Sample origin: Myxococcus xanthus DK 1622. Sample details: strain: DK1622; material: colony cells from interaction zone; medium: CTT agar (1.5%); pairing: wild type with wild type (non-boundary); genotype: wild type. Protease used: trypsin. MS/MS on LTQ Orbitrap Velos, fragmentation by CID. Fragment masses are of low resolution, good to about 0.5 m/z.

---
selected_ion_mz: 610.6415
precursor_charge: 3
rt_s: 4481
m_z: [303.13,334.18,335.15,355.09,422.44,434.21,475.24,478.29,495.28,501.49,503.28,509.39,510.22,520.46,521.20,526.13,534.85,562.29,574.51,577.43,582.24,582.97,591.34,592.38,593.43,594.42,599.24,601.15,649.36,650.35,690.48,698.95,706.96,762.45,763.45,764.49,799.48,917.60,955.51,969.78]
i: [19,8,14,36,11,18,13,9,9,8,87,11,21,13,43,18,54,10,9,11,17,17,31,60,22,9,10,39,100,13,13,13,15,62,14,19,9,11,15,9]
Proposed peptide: FGNVGSHAANILSQMGAR (0.99)
Formula: C77H124N26O24S
Error: +1.3 ppm
Intensity explained: 45%
Protein match: Glu/Leu/Phe/Val dehydrogenase family protein (MXAN_4327, Q1D4C2)
Protein's organism: Myxococcus xanthus
Assignments:
m/z 303.13: y3
m/z 434.21: y4
m/z 649.36: y6
m/z 762.45: y7
m/z 495.28: y9 2+
m/z 706.96: y14 2+
m/z 475.24: b5
m/z 955.51: b10
m/z 478.29: b10 2+
m/z 534.85: b11 2+
m/z 591.34: b12 2+
m/z 698.95: b14 2+
m/z 764.49: b15 2+
m/z 562.29: y5 or b6
m/z 650.35: y6 iso1
m/z 763.45: y7 iso1